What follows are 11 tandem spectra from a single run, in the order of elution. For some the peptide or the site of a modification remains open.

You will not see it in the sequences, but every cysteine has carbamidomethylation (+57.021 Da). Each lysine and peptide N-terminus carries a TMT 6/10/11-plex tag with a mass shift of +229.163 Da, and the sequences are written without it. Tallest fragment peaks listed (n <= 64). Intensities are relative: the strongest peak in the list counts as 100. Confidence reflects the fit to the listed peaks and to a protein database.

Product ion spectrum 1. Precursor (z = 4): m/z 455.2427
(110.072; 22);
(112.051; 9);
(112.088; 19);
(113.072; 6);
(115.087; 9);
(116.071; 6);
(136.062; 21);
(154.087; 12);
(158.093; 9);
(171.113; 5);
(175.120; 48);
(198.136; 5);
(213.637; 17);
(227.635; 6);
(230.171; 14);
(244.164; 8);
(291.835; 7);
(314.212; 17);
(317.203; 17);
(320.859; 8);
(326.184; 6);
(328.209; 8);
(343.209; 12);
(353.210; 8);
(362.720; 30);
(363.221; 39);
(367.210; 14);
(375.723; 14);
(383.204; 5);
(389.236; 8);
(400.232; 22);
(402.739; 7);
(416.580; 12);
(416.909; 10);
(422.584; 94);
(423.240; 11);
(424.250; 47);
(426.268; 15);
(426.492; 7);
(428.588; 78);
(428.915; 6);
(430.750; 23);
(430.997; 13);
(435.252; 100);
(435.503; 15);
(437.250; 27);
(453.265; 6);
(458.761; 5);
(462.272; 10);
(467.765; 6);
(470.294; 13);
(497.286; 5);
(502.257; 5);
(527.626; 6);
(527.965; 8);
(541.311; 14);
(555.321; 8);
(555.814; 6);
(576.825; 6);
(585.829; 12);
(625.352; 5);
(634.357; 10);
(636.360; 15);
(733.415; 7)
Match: SHPPRS[Phospho]PPPRPQR
Posterior probability: 99%
Molecular formula: C73[13C]4H126N26[15N]O22P
Monoisotopic mass: 1816.9413 Da
Protein: Leucine-rich repeat and fibronectin type-III domain-containing protein 4 (Lrfn4, Q80XU8)
Residues the ladder does not order: P3-R5, P8-R10, P11-Q12
Ion assignments: 110.072 imm(H); 112.088 imm(R-NH3); 158.093 y1-NH3; 175.120 y1; 227.635 b2^2; 230.171 cleaved tag; 317.203 b1; 367.210 y6-NH3^2; 375.723 y6^2; 383.204 y3-NH3; 400.232 y3; 402.739 b5^2; 424.250 y7^2; 426.268 a2; 430.750 precursor-H3PO4^4; 430.997 precursor-H3PO4^4 13C; 437.250 b6-H3PO4^2; 458.761 y8-H3PO4^2; 636.360 y5-NH3; 733.415 y6-NH3

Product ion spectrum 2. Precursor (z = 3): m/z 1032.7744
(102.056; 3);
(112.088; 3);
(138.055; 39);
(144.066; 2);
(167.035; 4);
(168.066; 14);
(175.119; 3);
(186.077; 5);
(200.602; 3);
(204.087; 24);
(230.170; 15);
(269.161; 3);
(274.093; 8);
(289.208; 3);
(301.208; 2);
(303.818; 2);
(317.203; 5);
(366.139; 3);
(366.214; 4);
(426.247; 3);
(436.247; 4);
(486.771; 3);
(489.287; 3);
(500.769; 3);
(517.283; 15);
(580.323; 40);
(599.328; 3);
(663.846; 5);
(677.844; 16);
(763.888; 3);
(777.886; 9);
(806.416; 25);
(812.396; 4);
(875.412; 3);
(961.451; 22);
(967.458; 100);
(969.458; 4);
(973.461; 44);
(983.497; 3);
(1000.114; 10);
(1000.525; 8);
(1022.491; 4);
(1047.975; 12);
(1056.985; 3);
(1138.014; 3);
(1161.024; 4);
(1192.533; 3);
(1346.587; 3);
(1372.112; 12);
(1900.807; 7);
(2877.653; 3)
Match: SAEPTREPGAEAES[Phospho]GS[Phospho]ESEPEPGPGPR
Posterior probability: 80%
Next best: SAEPTREPGAEAES[Phospho]GSES[Phospho]EPEPGPGPR, 5%
Protein: Protein unc-119 homolog A (Unc119, Q9Z2R6)
Ion assignments, taking the likeliest candidate: 102.056 imm(E); 112.088 imm(R-NH3); 175.119 y1; 230.170 cleaved tag; 289.208 a1; 317.203 b1; 426.247 y4; 436.247 b6^2; 489.287 a3; 500.769 b7^2; 517.283 b3; 580.323 y6; 677.844 b11^2; 777.886 b13^2; 806.416 y8; 812.396 b14-H3PO4^2; 983.497 b7-NH3; 1000.114 precursor-H3PO4^3; 1000.525 b7; 1022.491 y10

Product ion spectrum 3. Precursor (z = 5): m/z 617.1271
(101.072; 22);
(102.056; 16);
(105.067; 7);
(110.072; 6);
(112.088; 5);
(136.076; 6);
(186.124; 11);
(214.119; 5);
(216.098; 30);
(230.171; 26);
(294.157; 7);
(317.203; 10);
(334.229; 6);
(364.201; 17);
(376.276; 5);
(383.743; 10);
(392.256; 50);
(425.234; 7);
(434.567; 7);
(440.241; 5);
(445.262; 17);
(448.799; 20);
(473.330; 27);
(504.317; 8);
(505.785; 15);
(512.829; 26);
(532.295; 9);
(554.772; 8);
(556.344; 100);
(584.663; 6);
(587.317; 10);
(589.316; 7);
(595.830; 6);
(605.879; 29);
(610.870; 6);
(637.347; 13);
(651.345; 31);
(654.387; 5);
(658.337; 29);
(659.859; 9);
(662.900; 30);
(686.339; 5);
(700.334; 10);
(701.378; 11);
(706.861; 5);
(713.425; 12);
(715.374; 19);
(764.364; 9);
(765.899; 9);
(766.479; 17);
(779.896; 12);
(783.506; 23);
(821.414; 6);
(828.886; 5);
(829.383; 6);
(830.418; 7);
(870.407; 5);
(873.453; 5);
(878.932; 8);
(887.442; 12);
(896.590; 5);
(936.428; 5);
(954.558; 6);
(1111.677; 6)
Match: SQSGS[Phospho]PVRYQQETNVSQLPGRPK
Posterior probability: 99%
Molecular formula: C123[13C]8H216N37[15N]2O44P
Monoisotopic mass: 3080.5810 Da
Protein: Protein TANC2 (Tanc2, A2A690)
Residues the ladder does not order: S5-R8, Y9-Q10, P19-R21
Ion assignments: 101.072 imm(Q); 102.056 imm(E); 112.088 imm(R-NH3); 136.076 imm(Y); 186.124 NV-CO internal; 214.119 NV internal; 216.098 QS internal; 230.171 cleaved tag; 317.203 b1; 376.276 y1; 383.743 y5-NH3^2; 392.256 y5^2; 445.262 b2; 448.799 y6^2; 473.330 y2; 504.317 y7-NH3^2; 505.785 b8-H3PO4^2; 512.829 y7^2; 532.295 b3; 554.772 b8^2; 556.344 y8^2; 587.317 b9-H3PO4^2; 589.316 b4; 605.879 y9^2; 651.345 b10-H3PO4^2; 654.387 y10-NH3^2; 658.337 b5-H3PO4; 662.900 y10^2; 700.334 b10^2; 713.425 y11^2; 715.374 b11-H3PO4^2; 764.364 b11^2; 766.479 y5-NH3; 779.896 b12-H3PO4^2; 783.506 y5; 828.886 b12^2; 829.383 b12^2 13C; 830.418 b13-H3PO4^2; 870.407 b13-H2O^2; 887.442 b14-H3PO4^2; 896.590 y6; 936.428 b14^2; 1111.677 y8

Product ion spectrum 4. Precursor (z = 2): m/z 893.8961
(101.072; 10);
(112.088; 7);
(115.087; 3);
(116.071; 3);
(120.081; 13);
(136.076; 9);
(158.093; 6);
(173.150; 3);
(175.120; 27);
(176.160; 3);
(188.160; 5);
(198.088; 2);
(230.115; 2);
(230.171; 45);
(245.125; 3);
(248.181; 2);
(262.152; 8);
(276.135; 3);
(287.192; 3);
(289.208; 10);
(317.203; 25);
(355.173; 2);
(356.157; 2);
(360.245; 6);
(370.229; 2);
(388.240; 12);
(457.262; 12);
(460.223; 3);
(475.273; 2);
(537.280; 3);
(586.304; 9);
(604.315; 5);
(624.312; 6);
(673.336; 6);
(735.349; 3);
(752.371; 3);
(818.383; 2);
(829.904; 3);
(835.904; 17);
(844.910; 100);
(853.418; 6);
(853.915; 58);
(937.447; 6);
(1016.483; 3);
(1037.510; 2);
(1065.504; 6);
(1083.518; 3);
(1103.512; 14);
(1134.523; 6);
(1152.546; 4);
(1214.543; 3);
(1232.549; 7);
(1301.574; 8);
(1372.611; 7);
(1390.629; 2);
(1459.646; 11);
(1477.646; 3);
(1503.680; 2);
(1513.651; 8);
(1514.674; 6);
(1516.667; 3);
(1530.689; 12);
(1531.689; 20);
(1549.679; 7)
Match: SAS[Phospho]ESYTQSFQSR
Posterior probability: 70%
Next best: SASES[Phospho]YTQSFQSR, 30%
Protein: Phosphatidylinositol 4-kinase type 2-alpha (Pi4k2a, Q2TBE6)
Ion assignments, taking the likeliest candidate: 101.072 imm(Q); 112.088 imm(R-NH3); 120.081 imm(F); 136.076 imm(Y); 158.093 y1-NH3; 175.120 y1; 230.115 TQ internal; 230.171 cleaved tag; 245.125 y2-NH3; 262.152 y2; 276.135 FQ internal; 289.208 a1; 317.203 b1; 360.245 a2; 370.229 b2-H2O; 388.240 b2; 457.262 b3-H3PO4; 537.280 y4; 586.304 b4-H3PO4; 624.312 y5; 673.336 b5-H3PO4; 735.349 y6-NH3; 752.371 y6; 844.910 precursor-H3PO4^2; 853.418 y7; 937.447 b7-H3PO4; 1016.483 y8; 1065.504 b8-H3PO4; 1103.512 y9; 1152.546 b9-H3PO4; 1214.543 y10-H2O; 1232.549 y10; 1301.574 y11-H3PO4; 1372.611 y12-H3PO4

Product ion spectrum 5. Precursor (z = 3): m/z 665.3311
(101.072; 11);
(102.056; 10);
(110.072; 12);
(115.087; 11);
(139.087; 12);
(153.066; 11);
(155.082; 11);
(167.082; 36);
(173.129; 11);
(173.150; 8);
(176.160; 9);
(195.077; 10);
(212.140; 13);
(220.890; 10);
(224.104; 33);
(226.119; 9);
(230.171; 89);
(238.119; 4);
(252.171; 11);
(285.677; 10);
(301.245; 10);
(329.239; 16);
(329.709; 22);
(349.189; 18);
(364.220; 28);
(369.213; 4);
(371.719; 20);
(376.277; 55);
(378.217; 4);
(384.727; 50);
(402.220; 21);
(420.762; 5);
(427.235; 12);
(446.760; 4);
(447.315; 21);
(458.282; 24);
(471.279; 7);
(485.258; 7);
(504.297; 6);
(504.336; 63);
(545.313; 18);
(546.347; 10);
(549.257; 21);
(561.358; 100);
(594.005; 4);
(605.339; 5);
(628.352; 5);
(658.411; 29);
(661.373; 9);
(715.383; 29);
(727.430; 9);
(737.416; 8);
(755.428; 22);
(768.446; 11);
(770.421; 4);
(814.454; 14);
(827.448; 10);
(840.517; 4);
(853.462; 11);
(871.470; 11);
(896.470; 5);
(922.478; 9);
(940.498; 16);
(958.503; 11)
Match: VESTS[Phospho]VGSIS[Phospho]PGGAK
Posterior probability: 55%
Next best: VEST[Phospho]SVGSIS[Phospho]PGGAK, 35%
Protein: Band 4.1-like protein 3 (Epb41l3, Q9WV92)
Ion assignments, taking the likeliest candidate: 102.056 imm(E); 155.082 PG internal; 230.171 cleaved tag; 301.245 a1; 329.239 b1; 329.709 y5^2; 364.220 y6-H3PO4^2; 376.277 y1; 420.762 y7-H3PO4^2; 447.315 y2; 458.282 b2; 504.336 y3; 545.313 b3; 561.358 y4; 628.352 b4-H2O; 658.411 y5; 715.383 b5-H3PO4; 727.430 y6-H3PO4; 814.454 b6-H3PO4; 840.517 y7-H3PO4; 871.470 b7-H3PO4; 958.503 b8-H3PO4

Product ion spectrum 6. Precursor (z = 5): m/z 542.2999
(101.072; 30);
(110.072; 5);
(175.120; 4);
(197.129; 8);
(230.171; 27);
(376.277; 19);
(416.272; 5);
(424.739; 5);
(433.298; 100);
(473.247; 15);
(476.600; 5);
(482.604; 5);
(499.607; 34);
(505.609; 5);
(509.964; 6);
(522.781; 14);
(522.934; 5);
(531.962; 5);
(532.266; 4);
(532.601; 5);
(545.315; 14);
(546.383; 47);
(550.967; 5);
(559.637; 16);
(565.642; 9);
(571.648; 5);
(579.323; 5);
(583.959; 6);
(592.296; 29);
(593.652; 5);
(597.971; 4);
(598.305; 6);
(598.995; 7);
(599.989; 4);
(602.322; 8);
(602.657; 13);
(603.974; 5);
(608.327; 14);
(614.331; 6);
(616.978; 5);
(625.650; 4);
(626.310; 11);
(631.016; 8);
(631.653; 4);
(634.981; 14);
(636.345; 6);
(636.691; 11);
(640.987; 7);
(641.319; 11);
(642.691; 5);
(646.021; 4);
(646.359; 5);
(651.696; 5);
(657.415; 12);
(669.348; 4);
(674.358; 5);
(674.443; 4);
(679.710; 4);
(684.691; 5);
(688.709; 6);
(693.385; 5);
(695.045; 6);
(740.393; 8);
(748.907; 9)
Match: SVEERDVINRS[Phospho]PTQLQLGK
Posterior probability: 95%
Molecular formula: C107[13C]8H198N31[15N]2O39P
Monoisotopic mass: 2706.4471 Da
Protein: Rho GTPase-activating protein 32 (Arhgap32, Q811P8)
Residues the ladder does not order: S1-V2, R5-D6, P12-T13
Ion assignments: 101.072 imm(Q); 230.171 cleaved tag; 376.277 y1; 416.272 b2; 433.298 y2; 473.247 b6^2; 476.600 b10^3; 522.781 b7^2; 532.266 b11^3; 532.601 b11^3 13C; 545.315 b3; 546.383 y3; 579.323 b8^2; 598.305 b13^3; 636.345 b9^2; 640.987 b14^3; 641.319 b14^3 13C; 646.359 a4; 657.415 y4-NH3; 674.358 b4; 674.443 y4; 748.907 b11-H3PO4^2

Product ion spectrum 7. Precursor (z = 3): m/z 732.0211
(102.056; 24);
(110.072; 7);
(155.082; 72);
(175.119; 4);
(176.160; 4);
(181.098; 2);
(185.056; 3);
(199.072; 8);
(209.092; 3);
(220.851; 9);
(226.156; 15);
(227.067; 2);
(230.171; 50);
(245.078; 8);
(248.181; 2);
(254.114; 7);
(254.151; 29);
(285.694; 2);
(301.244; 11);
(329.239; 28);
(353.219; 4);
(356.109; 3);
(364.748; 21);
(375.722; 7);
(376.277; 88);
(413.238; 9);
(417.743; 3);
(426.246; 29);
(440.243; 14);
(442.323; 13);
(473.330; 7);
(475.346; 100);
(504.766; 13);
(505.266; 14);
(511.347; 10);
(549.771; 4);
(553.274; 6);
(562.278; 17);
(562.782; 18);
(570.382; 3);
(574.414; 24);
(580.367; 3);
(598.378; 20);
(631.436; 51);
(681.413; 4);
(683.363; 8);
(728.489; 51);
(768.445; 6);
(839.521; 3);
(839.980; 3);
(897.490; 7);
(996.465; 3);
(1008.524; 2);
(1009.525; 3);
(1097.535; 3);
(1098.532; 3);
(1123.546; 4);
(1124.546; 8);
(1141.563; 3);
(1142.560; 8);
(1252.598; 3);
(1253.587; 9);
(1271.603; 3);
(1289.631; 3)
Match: VLS[Phospho]STS[Phospho]EEDEPGVVK
Posterior probability: 45%
Next best: VLS[Phospho]ST[Phospho]SEEDEPGVVK, 20%; VLSS[Phospho]TS[Phospho]EEDEPGVVK, 15%; VLSS[Phospho]T[Phospho]SEEDEPGVVK, 10%
Protein: Nuclear receptor coactivator 7 (Ncoa7, Q6DFV7)
Ion assignments, taking the likeliest candidate: 102.056 imm(E); 155.082 PG internal; 227.067 ED-H2O internal; 230.171 cleaved tag; 245.078 ED internal; 254.151 PGV internal; 301.244 a1; 329.239 b1; 353.219 PGVV internal; 364.748 y5^2; 376.277 y1; 442.323 b2; 475.346 y2; 511.347 b3-H3PO4; 574.414 y3; 598.378 b4-H3PO4; 631.436 y4; 728.489 y5; 839.521 y6-H2O

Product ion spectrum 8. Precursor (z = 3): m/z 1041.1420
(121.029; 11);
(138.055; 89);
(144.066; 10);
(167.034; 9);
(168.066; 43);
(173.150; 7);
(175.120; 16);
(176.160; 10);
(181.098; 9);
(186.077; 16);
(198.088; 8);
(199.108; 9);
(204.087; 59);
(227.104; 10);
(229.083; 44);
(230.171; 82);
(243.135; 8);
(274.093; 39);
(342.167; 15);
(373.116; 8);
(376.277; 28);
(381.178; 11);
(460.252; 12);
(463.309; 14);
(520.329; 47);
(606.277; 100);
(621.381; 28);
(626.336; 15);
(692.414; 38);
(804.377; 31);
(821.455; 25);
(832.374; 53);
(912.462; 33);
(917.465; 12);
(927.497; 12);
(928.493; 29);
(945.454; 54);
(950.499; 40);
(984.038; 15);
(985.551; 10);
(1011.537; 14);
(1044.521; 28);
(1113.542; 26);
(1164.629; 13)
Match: CTDPELVS[Phospho]PDSGCETTLEEATGSK
Posterior probability: 95%
Molecular formula: C119[13C]8H208N29[15N]2O53PS2
Monoisotopic mass: 3120.3922 Da
Protein: Erythrocyte membrane protein band 4.1 like 1 (Epb41l1, E9PV14)
Residues the ladder does not order: C1-D3, P4-E5, S8-T15, T16-L17
Ion assignments: 199.108 PE-CO internal; 227.104 PE internal; 230.171 cleaved tag; 243.135 EL internal; 376.277 y1; 463.309 y2; 520.329 y3; 606.277 b3; 621.381 y4; 692.414 y5; 804.377 a5; 821.455 y6; 832.374 b5; 917.465 a6; 945.454 b6; 950.499 y7; 1044.521 b7; 1113.542 b8-H3PO4; 1164.629 y9

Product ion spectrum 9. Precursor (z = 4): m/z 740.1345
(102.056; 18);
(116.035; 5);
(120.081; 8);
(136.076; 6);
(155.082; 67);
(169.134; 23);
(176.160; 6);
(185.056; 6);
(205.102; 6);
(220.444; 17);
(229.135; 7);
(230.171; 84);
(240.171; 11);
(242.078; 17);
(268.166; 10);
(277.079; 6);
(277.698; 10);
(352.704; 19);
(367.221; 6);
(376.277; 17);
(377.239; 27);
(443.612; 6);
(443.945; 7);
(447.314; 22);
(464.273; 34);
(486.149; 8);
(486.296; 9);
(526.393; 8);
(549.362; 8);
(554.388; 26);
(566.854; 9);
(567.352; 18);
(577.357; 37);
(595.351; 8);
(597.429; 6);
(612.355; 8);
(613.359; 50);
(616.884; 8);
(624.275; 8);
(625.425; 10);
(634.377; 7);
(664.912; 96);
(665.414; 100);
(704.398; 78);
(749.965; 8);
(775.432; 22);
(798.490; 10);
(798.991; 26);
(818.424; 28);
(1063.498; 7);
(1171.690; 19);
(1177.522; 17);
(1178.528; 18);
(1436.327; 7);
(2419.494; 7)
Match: FSIGS[Phospho]DEDDSPGLPVKAPCAK
Posterior probability: 90%
Next best: FSIGSDEDDS[Phospho]PGLPVKAPCAK, 10%
Molecular formula: C118[13C]12H209N27[15N]3O43PS
Monoisotopic mass: 2956.4862 Da
Protein: Anion exchange protein 3 (Slc4a3, P16283)
Residues the ladder does not order: S5-S10, G12-L13, P14-V15, P18-C19
Ion assignments, taking the likeliest candidate: 102.056 imm(E); 120.081 imm(F); 155.082 PG internal; 230.171 cleaved tag; 268.166 PGL internal; 352.704 y4^2; 376.277 y1; 377.239 b1; 443.612 y8^3; 443.945 y8^3 13C; 447.314 y2; 464.273 b2; 549.362 a3; 554.388 PVK internal; 566.854 y6^2; 577.357 b3; 625.425 PVKA internal; 634.377 b4; 664.912 y8^2; 665.414 y8^2 13C; 704.398 y4; 749.965 y10^2; 775.432 y5; 798.490 y11^2; 818.424 b6-H3PO4; 1177.522 b9-H3PO4; 1178.528 b9-H3PO4 13C

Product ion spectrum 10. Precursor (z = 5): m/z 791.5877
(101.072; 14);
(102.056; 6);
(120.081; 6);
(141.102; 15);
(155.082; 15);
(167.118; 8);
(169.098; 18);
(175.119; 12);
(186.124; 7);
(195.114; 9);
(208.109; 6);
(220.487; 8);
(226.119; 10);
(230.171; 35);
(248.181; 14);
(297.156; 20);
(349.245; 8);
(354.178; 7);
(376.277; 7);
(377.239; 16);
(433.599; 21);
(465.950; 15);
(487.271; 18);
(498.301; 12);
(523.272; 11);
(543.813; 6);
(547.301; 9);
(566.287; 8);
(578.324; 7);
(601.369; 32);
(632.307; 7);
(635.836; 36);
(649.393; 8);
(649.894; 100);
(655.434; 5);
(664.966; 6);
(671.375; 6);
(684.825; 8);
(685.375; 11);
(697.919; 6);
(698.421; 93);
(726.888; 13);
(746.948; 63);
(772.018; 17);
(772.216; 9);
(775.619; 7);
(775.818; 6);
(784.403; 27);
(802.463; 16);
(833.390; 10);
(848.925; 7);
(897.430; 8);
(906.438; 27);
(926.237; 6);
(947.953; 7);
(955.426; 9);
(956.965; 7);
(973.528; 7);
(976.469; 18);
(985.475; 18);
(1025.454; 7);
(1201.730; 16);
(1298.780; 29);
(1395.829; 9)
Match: FPVREDLS[Phospho]DVT[Phospho]DEDTGPAQPPPPSKLPGAFR
Posterior probability: 85%
Molecular formula: C164[13C]8H269N41[15N]2O59P2
Monoisotopic mass: 3952.9055 Da
Protein: Rab-like protein 6 (Rabl6, Q5U3K5)
Residues the ladder does not order: P2-D6, S8-D9, V10-Q19, P23-L26, P27-F30
Ion assignments: 101.072 imm(Q); 102.056 imm(E); 120.081 imm(F); 141.102 PA-CO internal; 155.082 GP internal; 167.118 PP-CO internal; 169.098 PA internal; 175.119 y1; 195.114 PP internal; 226.119 QP internal; 230.171 cleaved tag; 297.156 PAQ internal; 349.245 a1; 354.178 GPAQ internal; 377.239 b1; 433.599 y10^3; 465.950 y11^3; 487.271 b6^2; 498.301 y12^3; 543.813 b7^2; 547.301 y5; 578.324 b8-H3PO4^2; 601.369 y9^2; 635.836 b9-H3PO4^2; 649.894 y10^2; 655.434 PSKL internal; 684.825 b9^2; 685.375 b10-H3PO4^2; 698.421 y11^2; 746.948 y12^2; 802.463 y13-NH3^2; 833.390 b12-H3PO4^2; 955.426 b14-H3PO4^2; 973.528 b6; 1201.730 y9; 1298.780 y10; 1395.829 y11

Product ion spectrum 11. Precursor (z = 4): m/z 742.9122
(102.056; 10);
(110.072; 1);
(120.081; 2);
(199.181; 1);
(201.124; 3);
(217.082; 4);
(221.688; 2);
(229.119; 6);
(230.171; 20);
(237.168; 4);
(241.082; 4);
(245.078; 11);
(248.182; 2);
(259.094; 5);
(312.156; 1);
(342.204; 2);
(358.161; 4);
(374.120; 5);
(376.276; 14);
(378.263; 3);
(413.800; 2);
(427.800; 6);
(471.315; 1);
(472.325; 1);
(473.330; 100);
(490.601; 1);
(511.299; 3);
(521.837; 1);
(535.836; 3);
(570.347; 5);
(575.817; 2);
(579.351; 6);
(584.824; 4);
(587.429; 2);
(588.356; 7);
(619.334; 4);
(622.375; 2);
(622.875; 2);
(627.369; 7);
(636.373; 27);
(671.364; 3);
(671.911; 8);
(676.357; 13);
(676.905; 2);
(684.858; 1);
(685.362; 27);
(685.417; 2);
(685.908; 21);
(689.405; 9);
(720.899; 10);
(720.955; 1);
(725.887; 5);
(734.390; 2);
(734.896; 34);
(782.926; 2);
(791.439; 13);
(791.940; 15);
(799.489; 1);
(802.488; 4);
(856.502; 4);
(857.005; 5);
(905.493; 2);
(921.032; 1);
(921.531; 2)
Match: KVS[Phospho]VSESNVLLDEEVLTDPK
Posterior probability: 98%
Molecular formula: C119[13C]12H222N26[15N]3O45P
Monoisotopic mass: 2967.6026 Da
Protein: Neurofibromin (Nf1, Q04690)
Residues the ladder does not order: V2-E6, S7-N8, L11-D12, E13-V15
Ion assignments: 102.056 imm(E); 201.124 LD-CO internal; 217.082 SE internal; 229.119 LD internal; 230.171 cleaved tag; 237.168 y2^2; 241.082 EE-H2O internal; 245.078 DE internal; 259.094 EE internal; 342.204 LLD internal; 358.161 LDE internal; 374.120 DEE internal; 376.276 y1; 378.263 b3-H3PO4^2; 427.800 b4-H3PO4^2; 471.315 b5-H3PO4^2; 473.330 y2; 511.299 b5-H2O^2; 535.836 b6-H3PO4^2; 570.347 y3-H2O; 575.817 b6-H2O^2; 579.351 b7-H3PO4^2; 584.824 b6^2; 587.429 b1; 588.356 y3; 619.334 b7-H2O^2; 636.373 b8-H3PO4^2; 676.357 b8-H2O^2; 685.362 b8^2; 685.908 b9-H3PO4^2; 689.405 y4; 725.887 b9-H2O^2; 734.896 b9^2; 782.926 b10-NH3^2; 791.439 b10^2; 791.940 y12-NH3^2; 802.488 y5; 856.502 b12-H3PO4^2; 857.005 b12-H3PO4^2 13C; 905.493 b12^2; 921.032 b13-H3PO4^2; 921.531 b13-H3PO4^2 13C

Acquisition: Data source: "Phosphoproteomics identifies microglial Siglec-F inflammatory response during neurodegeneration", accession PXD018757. Biological source: Mus musculus. Experimental condition: method: TMT labelled, phosphopeptide enrichment, LC-MS/MS. enzyme=trypsin. Ions fragmented via HCD.